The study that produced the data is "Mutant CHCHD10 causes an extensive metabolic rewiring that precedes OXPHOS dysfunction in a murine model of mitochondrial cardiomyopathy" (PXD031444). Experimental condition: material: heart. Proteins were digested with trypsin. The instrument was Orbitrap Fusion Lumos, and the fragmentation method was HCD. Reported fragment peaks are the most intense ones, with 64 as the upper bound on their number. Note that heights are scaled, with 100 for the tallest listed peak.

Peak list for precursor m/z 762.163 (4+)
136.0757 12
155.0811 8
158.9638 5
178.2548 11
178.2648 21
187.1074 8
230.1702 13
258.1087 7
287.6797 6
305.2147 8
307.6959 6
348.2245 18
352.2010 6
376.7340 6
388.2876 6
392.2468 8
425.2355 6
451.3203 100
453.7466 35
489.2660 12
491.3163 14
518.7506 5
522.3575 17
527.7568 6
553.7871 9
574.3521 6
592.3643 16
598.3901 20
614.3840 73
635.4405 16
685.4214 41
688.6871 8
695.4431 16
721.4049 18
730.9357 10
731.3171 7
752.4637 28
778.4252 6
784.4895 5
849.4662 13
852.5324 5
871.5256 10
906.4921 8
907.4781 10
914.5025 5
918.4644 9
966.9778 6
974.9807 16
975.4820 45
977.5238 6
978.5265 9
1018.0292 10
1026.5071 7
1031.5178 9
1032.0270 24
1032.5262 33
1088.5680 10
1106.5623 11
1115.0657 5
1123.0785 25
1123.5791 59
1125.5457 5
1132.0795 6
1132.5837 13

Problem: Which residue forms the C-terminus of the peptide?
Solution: K, lysine.

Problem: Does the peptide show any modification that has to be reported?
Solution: Yes. To report: a TMTpro tag on the N-terminus and a TMTpro tag on K22.

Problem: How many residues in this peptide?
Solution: The peptide is 22 residues long.

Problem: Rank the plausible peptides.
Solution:
#1 (+304.21)-SVTEQGAELSNEERNLLSVAYK(+304.21)	99%

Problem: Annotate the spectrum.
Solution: 136.0757 Y immonium, 187.1074 internal SV, 258.1087 internal EQ, 305.2147 tag ion, 307.6959 y2 2+, 392.2468 b1, 451.3203 y1, 491.3163 b2, 574.3521 b3-H2O, 592.3643 b3, 614.3840 y2, 685.4214 y3, 721.4049 b4, 784.4895 y4, 849.4662 b5, 871.5256 y5, 906.4921 b6, 974.9807 b15 2+, 977.5238 b7, 1031.5178 b16 2+, 1106.5623 b8, 1123.0785 b18-NH3 2+, 1123.5791 b18-NH3 2+ isotope

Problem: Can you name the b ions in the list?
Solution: b1, b2, b3, b4, b5, b6, b7, b8, b15 and b16.

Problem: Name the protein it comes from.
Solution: 14-3-3 protein zeta/delta (Ywhaz, P63101), residues 28 to 49 (shared; other genes: 1).